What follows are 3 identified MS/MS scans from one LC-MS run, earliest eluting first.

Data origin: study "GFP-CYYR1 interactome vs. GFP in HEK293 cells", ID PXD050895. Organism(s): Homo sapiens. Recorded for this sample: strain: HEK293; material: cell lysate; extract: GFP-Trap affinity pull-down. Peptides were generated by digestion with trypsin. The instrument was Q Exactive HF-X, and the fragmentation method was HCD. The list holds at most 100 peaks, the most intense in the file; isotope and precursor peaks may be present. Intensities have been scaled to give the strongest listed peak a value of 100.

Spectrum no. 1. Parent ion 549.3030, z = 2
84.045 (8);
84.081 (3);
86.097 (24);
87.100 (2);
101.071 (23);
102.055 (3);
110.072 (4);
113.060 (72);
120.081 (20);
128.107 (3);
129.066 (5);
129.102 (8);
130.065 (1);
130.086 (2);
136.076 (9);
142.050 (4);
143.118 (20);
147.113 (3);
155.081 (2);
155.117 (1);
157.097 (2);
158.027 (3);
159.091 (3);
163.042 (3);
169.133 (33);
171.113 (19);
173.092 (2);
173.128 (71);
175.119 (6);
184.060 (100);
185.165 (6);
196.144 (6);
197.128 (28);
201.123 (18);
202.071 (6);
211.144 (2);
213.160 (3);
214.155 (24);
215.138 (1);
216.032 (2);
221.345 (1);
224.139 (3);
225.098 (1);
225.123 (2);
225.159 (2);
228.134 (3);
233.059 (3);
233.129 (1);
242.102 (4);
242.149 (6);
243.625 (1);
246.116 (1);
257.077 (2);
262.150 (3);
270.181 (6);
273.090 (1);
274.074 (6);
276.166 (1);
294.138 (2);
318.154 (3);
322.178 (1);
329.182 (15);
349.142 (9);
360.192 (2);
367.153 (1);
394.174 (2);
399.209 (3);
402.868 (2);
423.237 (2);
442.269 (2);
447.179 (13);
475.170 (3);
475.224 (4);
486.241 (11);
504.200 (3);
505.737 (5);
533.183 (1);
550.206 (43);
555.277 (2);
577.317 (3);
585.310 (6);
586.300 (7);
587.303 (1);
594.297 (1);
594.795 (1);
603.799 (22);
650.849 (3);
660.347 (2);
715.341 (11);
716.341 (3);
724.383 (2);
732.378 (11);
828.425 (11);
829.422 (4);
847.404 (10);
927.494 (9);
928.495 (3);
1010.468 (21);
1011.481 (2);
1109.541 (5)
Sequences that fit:
1) AVVLEYFTR - 99%
Molecular formula: C52H80N12O14; Calculated mass: 1096.5917 Da; Backbone bonds with an ion: 7 of 8; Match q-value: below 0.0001
Fragment annotation: 86.097 -> Imm-L/I; 143.118 -> a_2+; 120.081 -> Imm-F; 171.113 -> b_2+; 715.341 -> y_5+; 828.425 -> y_6+; 927.494 -> y_7+; 136.076 -> Imm-Y; 84.045 -> Imm-E-H2O; 586.300 -> y_4+; 175.119 -> y_1+; 270.181 -> b_3+; 829.422 -> y_6+ 13C; 928.495 -> y_7+ 13C; 716.341 -> y_5+ 13C; 102.055 -> Imm-E; 87.100 -> Imm-L/I 13C; 423.237 -> y_3+; 587.303 -> y_4+ 13C; 276.166 -> y_2+
Likely also present: TVQIPVYDFVSHSR, charge 3, m/z 549.95; its peaks: 201.123 -> b_2+; 262.150 -> y_2+; 329.182 -> b_3+; 399.209 -> y_3+; 442.269 -> b_4+; 486.241 -> y_4+; 585.310 -> y_5+; 732.378 -> y_6+; 847.404 -> y_7+; 1010.468 -> y_8+; 1109.541 -> y_9+

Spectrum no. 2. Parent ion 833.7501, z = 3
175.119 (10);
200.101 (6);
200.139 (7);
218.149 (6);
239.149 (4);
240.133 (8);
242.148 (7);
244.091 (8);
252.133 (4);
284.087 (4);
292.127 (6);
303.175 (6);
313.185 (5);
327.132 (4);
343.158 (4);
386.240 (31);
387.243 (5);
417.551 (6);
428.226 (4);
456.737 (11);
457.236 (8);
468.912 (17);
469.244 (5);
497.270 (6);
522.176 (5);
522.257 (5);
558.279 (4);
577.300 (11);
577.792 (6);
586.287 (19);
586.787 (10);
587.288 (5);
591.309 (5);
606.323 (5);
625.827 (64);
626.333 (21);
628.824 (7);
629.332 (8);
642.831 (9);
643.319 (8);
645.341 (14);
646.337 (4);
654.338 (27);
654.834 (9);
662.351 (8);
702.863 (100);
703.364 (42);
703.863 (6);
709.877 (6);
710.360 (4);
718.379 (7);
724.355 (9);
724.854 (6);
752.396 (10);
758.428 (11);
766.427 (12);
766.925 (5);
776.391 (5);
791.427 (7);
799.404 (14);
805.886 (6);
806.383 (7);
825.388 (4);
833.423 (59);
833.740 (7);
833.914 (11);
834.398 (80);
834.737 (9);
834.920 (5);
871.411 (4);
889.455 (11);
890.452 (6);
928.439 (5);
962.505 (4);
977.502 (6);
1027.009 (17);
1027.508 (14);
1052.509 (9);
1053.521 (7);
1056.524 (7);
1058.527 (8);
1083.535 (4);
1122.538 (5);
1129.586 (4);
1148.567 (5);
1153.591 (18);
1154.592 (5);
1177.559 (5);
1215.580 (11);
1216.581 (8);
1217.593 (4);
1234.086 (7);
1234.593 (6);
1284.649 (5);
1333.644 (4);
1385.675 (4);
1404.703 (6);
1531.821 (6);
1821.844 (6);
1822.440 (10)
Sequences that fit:
1) KQYVGAAHGMAGIYYMLMQPAAK - 99%
Molecular formula: C113H175N29O29S3; Calculated mass: 2498.2273 Da; Backbone bonds with an ion: 13 of 22; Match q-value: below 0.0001
Fragment annotation: 386.240 -> y_4+; 586.287 -> b_12++; 645.341 -> y_6+; 889.455 -> y_8+; 1215.580 -> y_10+; 456.737 -> b_9++; 758.428 -> y_7+; 586.787 -> b_12++ 13C; 642.831 -> b_13++; 724.355 -> b_14++; 1052.509 -> y_9+; 1216.581 -> y_10+ 13C; 457.236 -> b_9++ 13C; 240.133 -> b_2-NH3+; 629.332 -> b_6-H2O+; 806.383 -> b_15++ 13C; 1053.521 -> y_9+ 13C; 718.379 -> b_7+; 200.139 -> y_2-H2O+; 833.740 -> precursor+++; 218.149 -> y_2+; 724.854 -> b_14++ 13C; 200.101 -> internal-GAA; 805.886 -> b_15++; 497.270 -> y_5-NH3+; 890.452 -> y_8+ 13C; 387.243 -> y_4+ 13C; 587.288 -> b_12++ 13C2; 522.257 -> b_10++; 1177.559 -> y_22-NH3++; 1284.649 -> b_13+; 1217.593 -> y_10+ 13C2; 1385.675 -> y_12+; 428.226 -> b_8++; 239.149 -> b_2-H2O+; 871.411 -> b_16++
Likely also present: LQAVHLEGEKEIAIYQDDLEGDAQVPGPPTGVHASEISR, charge 5, m/z 834.62; its peaks: 175.119 -> y_1+; 242.148 -> b_2+; 313.185 -> b_3+; 591.309 -> y_5+; 799.404 -> y_7+; 977.502 -> b_9+; 1153.591 -> y_11+

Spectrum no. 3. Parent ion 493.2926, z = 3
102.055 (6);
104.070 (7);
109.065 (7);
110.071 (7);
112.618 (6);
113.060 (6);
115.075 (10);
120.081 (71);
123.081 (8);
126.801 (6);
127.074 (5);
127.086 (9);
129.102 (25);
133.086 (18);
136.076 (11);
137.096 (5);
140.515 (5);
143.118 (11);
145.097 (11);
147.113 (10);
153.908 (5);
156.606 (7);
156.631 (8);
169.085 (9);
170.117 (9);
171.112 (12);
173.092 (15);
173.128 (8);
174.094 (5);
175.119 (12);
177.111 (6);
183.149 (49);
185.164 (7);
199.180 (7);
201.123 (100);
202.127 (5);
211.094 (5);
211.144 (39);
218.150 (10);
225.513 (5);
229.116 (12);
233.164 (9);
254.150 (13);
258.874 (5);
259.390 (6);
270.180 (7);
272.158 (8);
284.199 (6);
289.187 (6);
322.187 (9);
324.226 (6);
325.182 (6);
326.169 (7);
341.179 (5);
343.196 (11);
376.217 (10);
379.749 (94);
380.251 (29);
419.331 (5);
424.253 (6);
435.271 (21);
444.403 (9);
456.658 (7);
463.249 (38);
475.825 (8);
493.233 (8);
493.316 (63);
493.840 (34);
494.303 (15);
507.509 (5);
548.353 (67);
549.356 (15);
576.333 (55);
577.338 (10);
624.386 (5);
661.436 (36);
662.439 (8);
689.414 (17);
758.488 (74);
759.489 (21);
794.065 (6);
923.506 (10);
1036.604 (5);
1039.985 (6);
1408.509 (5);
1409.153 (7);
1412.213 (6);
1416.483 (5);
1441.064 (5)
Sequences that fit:
1) ATVAVLSFILSSAAK - 99%
Molecular formula: C68H116N16O20; Calculated mass: 1476.8552 Da; Backbone bonds with an ion: 12 of 14; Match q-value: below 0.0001
Fragment annotation: 201.123 -> y_2-NH3+; 120.081 -> Imm-F; 576.333 -> y_6+; 463.249 -> y_5+; 129.102 -> y_1-H2O+; 689.414 -> y_7+; 173.092 -> b_2+; 254.150 -> b_3-H2O+; 343.196 -> b_4+; 145.097 -> y_3++; 577.338 -> y_6+ 13C; 218.150 -> y_2+; 147.113 -> y_1+; 376.217 -> y_4+; 923.506 -> y_9+; 272.158 -> b_3+; 270.180 -> internal-VAV; 424.253 -> b_5-H2O+; 325.182 -> b_4-H2O+; 289.187 -> y_3+; 1036.604 -> y_10+; 202.127 -> y_2-NH3+ 13C
Likely also present: DLPLLLFR, charge 2, m/z 493.81; its peaks: 175.119 -> y_1+; 229.116 -> b_2+; 322.187 -> y_2+; 326.169 -> b_3+; 435.271 -> y_3+; 548.353 -> y_4+; 661.436 -> y_5+; 758.488 -> y_6+